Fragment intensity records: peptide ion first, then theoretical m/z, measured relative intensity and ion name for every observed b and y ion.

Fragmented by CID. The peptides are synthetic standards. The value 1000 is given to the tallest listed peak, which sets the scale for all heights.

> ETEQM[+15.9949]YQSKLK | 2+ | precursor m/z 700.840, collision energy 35
-----
'231.098': 31 (b(2))
'260.197': 192 (y(2))
'302.195': 13 (y(5) 2+)
'360.140': 44 (b(3))
'388.292': 148 (y(3))
'457.244': 85 (y(7) 2+)
'475.324': 520 (y(4))
'488.199': 56 (b(4))
'571.245': 90 (b(9) 2+)
'585.795': 617 (y(9) 2+)
'603.382': 286 (y(5))
'627.787': 268 (b(10) 2+)
'635.234': 132 (b(5))
'636.319': 1000 (y(10) 2+)
'766.446': 622 (y(6))
'798.297': 98 (b(6))
'913.481': 393 (y(7))
'926.356': 100 (b(7))
'1013.388': 65 (b(8))
'1041.540': 324 (y(8))
'1141.483': 117 (b(9))
'1170.582': 105 (y(9))
'1254.567': 238 (b(10))
'1271.630': 14 (y(10))
-----

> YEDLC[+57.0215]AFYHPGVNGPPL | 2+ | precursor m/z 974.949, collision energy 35
-----
'293.113': 23 (b(2))
'326.207': 239 (y(3))
'383.229': 124 (y(4))
'408.140': 165 (b(3))
'444.240': 3 (y(9) 2+)
'497.272': 73 (y(5))
'521.224': 71 (b(4))
'596.340': 17 (y(6))
'600.245': 5 (b(9) 2+)
'648.771': 2 (b(10) 2+)
'653.362': 108 (y(7))
'677.282': 10 (b(11) 2+)
'681.255': 147 (b(5))
'714.840': 45 (y(13) 2+)
'726.816': 12 (b(12) 2+)
'750.414': 1000 (y(8))
'752.292': 313 (b(6))
'771.382': 98 (y(14) 2+)
'812.348': 63 (b(14) 2+)
'828.896': 88 (y(15) 2+)
'860.875': 277 (b(15) 2+)
'887.473': 977 (y(9))
'893.417': 25 (y(16) 2+)
'899.360': 383 (b(7))
'909.401': 171 (b(16) 2+)
'1050.537': 890 (y(10))
'1062.424': 495 (b(8))
'1197.605': 902 (y(11))
'1199.483': 977 (b(9))
'1268.642': 586 (y(12))
'1296.535': 26 (b(10))
'1353.557': 51 (b(11))
'1428.673': 462 (y(13))
'1452.625': 419 (b(12))
'1541.757': 33 (y(14))
'1566.668': 379 (b(13))
'1623.690': 435 (b(14))
'1656.784': 33 (y(15))
'1720.742': 21 (b(15))
-----

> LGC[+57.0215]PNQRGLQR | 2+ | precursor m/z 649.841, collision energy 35
-----
'303.178': 281 (y(2))
'315.196': 22 (y(5) 2+)
'331.143': 392 (b(3))
'379.225': 45 (y(6) 2+)
'416.262': 94 (y(3))
'428.196': 31 (b(4))
'436.246': 64 (y(7) 2+)
'442.214': 32 (b(8) 2+)
'473.283': 738 (y(4))
'484.773': 739 (y(8) 2+)
'498.756': 63 (b(9) 2+)
'542.239': 66 (b(5))
'564.788': 312 (y(9) 2+)
'593.299': 185 (y(10) 2+)
'629.384': 194 (y(5))
'670.298': 54 (b(6))
'757.443': 60 (y(6))
'826.399': 351 (b(7))
'871.486': 23 (y(7))
'883.420': 108 (b(8))
'968.538': 121 (y(8))
'996.504': 289 (b(9))
'1124.563': 1000 (b(10))
'1128.569': 2 (y(9))
-----

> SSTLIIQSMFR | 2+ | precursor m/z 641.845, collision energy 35
-----
'276.119': 46 (b(3))
'322.187': 141 (y(2))
'389.203': 174 (b(4))
'391.205': 37 (y(6) 2+)
'453.228': 111 (y(3))
'502.287': 260 (b(5))
'504.289': 65 (y(8) 2+)
'540.260': 324 (y(4))
'554.813': 45 (y(9) 2+)
'598.329': 150 (y(10) 2+)
'615.371': 255 (b(6))
'668.318': 362 (y(5))
'743.430': 158 (b(7))
'781.403': 1000 (y(6))
'830.462': 47 (b(8))
'894.487': 405 (y(7))
'961.502': 51 (b(9))
'1007.571': 174 (y(8))
'1108.571': 81 (b(10))
'1108.618': 81 (y(9))
-----

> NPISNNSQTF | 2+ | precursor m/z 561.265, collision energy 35
-----
'166.086': 337 (y(1))
'212.103': 33 (b(2))
'267.134': 752 (y(2))
'325.187': 227 (b(3))
'395.193': 121 (y(3))
'412.219': 73 (b(4))
'482.225': 129 (y(4))
'526.262': 120 (b(5))
'596.267': 65 (y(5))
'640.305': 181 (b(6))
'710.310': 56 (y(6))
'727.337': 132 (b(7))
'797.342': 354 (y(7))
'855.396': 1000 (b(8))
'910.427': 16 (y(8))
'956.443': 909 (b(9))
'1007.479': 5 (y(9))
-----

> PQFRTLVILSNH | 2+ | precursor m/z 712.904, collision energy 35
-----
'226.119': 18 (b(2))
'270.120': 120 (y(2))
'357.152': 275 (y(3))
'372.214': 23 (b(6) 2+)
'373.187': 16 (b(3))
'398.240': 30 (y(7) 2+)
'421.748': 68 (b(7) 2+)
'470.236': 481 (y(4))
'478.290': 115 (b(8) 2+)
'526.814': 16 (y(9) 2+)
'529.288': 72 (b(4))
'534.832': 115 (b(9) 2+)
'578.348': 64 (b(10) 2+)
'583.320': 479 (y(5))
'600.348': 128 (y(10) 2+)
'630.336': 44 (b(5))
'635.369': 126 (b(11) 2+)
'664.378': 163 (y(11) 2+)
'682.388': 285 (y(6))
'743.420': 146 (b(6))
'795.472': 42 (y(7))
'842.488': 579 (b(7))
'896.520': 80 (y(8))
'955.572': 1000 (b(8))
'1052.621': 30 (y(9))
'1068.656': 910 (b(9))
'1155.688': 360 (b(10))
'1199.690': 103 (y(10))
'1269.731': 913 (b(11))
'1327.748': 2 (y(11))
-----

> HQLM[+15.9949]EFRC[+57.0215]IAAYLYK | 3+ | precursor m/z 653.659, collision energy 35
-----
'212.134': 11 (y(3) 2+)
'266.125': 119 (b(2))
'310.176': 104 (y(2))
'328.147': 6 (b(5) 2+)
'329.184': 38 (y(5) 2+)
'364.703': 14 (y(6) 2+)
'379.209': 30 (b(3))
'401.681': 28 (b(6) 2+)
'421.245': 26 (y(7) 2+)
'423.260': 83 (y(3))
'479.732': 52 (b(7) 2+)
'501.260': 42 (y(8) 2+)
'526.244': 102 (b(4))
'579.310': 83 (y(9) 2+)
'586.324': 147 (y(4))
'616.289': 179 (b(9) 2+)
'655.287': 2 (b(5))
'657.361': 40 (y(5))
'687.326': 295 (b(11) 2+)
'717.366': 57 (y(11) 2+)
'728.398': 116 (y(6))
'768.858': 546 (b(12) 2+)
'790.884': 106 (y(12) 2+)
'802.355': 79 (b(6))
'825.400': 704 (b(13) 2+)
'841.482': 17 (y(7))
'847.426': 1000 (y(13) 2+)
'911.455': 918 (y(14) 2+)
'958.456': 18 (b(7))
'1001.512': 58 (y(8))
'1118.487': 6 (b(8))
'1231.571': 3 (b(9))
'1373.645': 7 (b(11))
'1536.709': 4 (b(12))
-----

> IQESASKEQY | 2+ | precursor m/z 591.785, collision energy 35
-----
'182.081': 67 (y(1))
'242.150': 473 (b(2))
'310.140': 64 (y(2))
'363.177': 3 (y(6) 2+)
'371.193': 198 (b(3))
'372.698': 15 (b(7) 2+)
'437.219': 31 (b(8) 2+)
'439.182': 17 (y(3))
'458.225': 88 (b(4))
'471.214': 8 (y(8) 2+)
'501.249': 787 (b(9) 2+)
'529.262': 171 (b(5))
'535.243': 148 (y(9) 2+)
'567.277': 144 (y(4))
'616.294': 62 (b(6))
'654.309': 353 (y(5))
'725.346': 172 (y(6))
'744.389': 74 (b(7))
'812.378': 385 (y(7))
'873.431': 202 (b(8))
'941.421': 1000 (y(8))
'1001.490': 167 (b(9))
'1069.480': 12 (y(9))
-----

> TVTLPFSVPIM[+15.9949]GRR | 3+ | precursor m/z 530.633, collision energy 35
-----
'175.119': 4 (y(1))
'201.123': 292 (b(2))
'268.142': 3 (y(4) 2+)
'302.171': 59 (b(3))
'324.684': 1 (y(5) 2+)
'373.211': 10 (y(6) 2+)
'388.242': 9 (y(3))
'415.255': 105 (b(4))
'466.261': 11 (y(8) 2+)
'512.308': 47 (b(5))
'535.277': 2 (y(4))
'539.795': 17 (y(9) 2+)
'588.321': 1000 (y(10) 2+)
'644.863': 246 (y(11) 2+)
'648.361': 3 (y(5))
'659.376': 3 (b(6))
'708.389': 2 (b(13) 2+)
'744.921': 14 (y(13) 2+)
'745.414': 14 (y(6))
'746.408': 6 (b(7))
'844.482': 1 (y(7))
'845.477': 1 (b(8))
'931.514': 3 (y(8))
'942.529': 1 (b(9))
'1055.614': 1 (b(10))
-----

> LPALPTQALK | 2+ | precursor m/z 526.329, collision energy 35
-----
'211.144': 52 (b(2))
'260.197': 6 (y(2))
'282.181': 219 (b(3))
'329.200': 52 (y(6) 2+)
'331.234': 6 (y(3))
'385.742': 7 (y(7) 2+)
'395.265': 168 (b(4))
'421.261': 3 (y(8) 2+)
'459.293': 5 (y(4))
'469.787': 1000 (y(9) 2+)
'492.318': 4 (b(5))
'560.340': 11 (y(5))
'593.366': 2 (b(6))
'657.393': 762 (y(6))
'721.424': 6 (b(7))
'770.477': 146 (y(7))
'792.461': 19 (b(8))
'841.514': 303 (y(8))
'905.545': 32 (b(9))
'938.567': 35 (y(9))
-----

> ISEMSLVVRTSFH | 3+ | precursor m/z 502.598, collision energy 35
-----
'156.077': 12 (y(1))
'201.123': 127 (b(2))
'246.116': 1 (y(4) 2+)
'303.145': 8 (y(2))
'324.167': 12 (y(5) 2+)
'330.166': 25 (b(3))
'373.701': 37 (y(6) 2+)
'390.177': 7 (y(3))
'423.235': 75 (y(7) 2+)
'461.206': 21 (b(4))
'479.777': 39 (y(8) 2+)
'491.225': 50 (y(4))
'508.284': 3 (b(9) 2+)
'523.293': 163 (y(9) 2+)
'548.238': 4 (b(5))
'558.808': 2 (b(10) 2+)
'588.813': 258 (y(10) 2+)
'602.324': 5 (b(11) 2+)
'647.326': 80 (y(5))
'653.335': 1000 (y(11) 2+)
'661.323': 5 (b(6))
'675.858': 5 (b(12) 2+)
'696.851': 895 (y(12) 2+)
'746.394': 13 (y(6))
'760.391': 11 (b(7))
'845.463': 8 (y(7))
'859.459': 2 (b(8))
'958.547': 1 (y(8))
'1015.560': 1 (b(9))
'1045.579': 4 (y(9))
-----

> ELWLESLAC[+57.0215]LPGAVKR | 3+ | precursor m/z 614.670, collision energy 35
-----
'175.119': 2 (y(1))
'243.134': 35 (b(2))
'265.674': 1 (y(5) 2+)
'303.214': 2 (y(2))
'314.200': 37 (y(6) 2+)
'370.742': 22 (y(7) 2+)
'402.282': 2 (y(3))
'429.213': 55 (b(3))
'450.758': 64 (y(8) 2+)
'473.319': 4 (y(4))
'486.276': 204 (y(9) 2+)
'530.341': 17 (y(5))
'542.818': 144 (y(10) 2+)
'586.334': 777 (y(11) 2+)
'627.394': 14 (y(6))
'650.856': 1000 (y(12) 2+)
'671.340': 10 (b(5))
'707.398': 525 (y(13) 2+)
'740.478': 18 (y(7))
'758.372': 2 (b(6))
'800.437': 407 (y(14) 2+)
'834.445': 2 (b(15) 2+)
'856.979': 4 (y(15) 2+)
'871.456': 3 (b(7))
'900.508': 2 (y(8))
'942.493': 2 (b(8))
'971.545': 1 (y(9))
'1084.630': 5 (y(10))
'1102.524': 1 (b(9))
'1171.662': 1 (y(11))
'1215.608': 1 (b(10))
'1300.704': 1 (y(12))
-----